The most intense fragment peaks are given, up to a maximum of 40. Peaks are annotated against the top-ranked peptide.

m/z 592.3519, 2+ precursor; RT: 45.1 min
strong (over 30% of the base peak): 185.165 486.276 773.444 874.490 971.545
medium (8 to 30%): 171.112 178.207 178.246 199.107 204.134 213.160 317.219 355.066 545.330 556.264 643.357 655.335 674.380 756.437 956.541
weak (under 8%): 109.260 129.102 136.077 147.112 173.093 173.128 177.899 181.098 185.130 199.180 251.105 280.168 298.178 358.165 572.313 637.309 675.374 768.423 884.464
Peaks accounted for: y1 147.112, y2 204.134, y3 317.219, y5 545.330, y6 674.380, y7 773.444, y8 874.490, y9 971.545, y9^2+ 486.276, b2 213.160, b7 768.423, y1-18 129.102, a2 185.165, internal LG 171.112, internal PT-18 181.098, internal PT 199.107, internal VPT-18 280.168, internal VPT 298.178, internal VEE 358.165, internal PTVEE 556.264, internal PTVEEV 655.335
ID: LVPTVEEVLGK, 99%
Modifications: none | Matched intensity: 79% | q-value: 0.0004 | Protein: Ferredoxin-dependent glutamate synthase (gltB, M9PRB3) | Residues: 138-148

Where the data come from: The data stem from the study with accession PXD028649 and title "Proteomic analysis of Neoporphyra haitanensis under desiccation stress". Sample source (organism): Pyropia haitanensis. Conditions of this sample: material: thalli; treatment: hydrated (control). The proteins underwent trypsin digestion. Instrument: Orbitrap Fusion Lumos, HCD.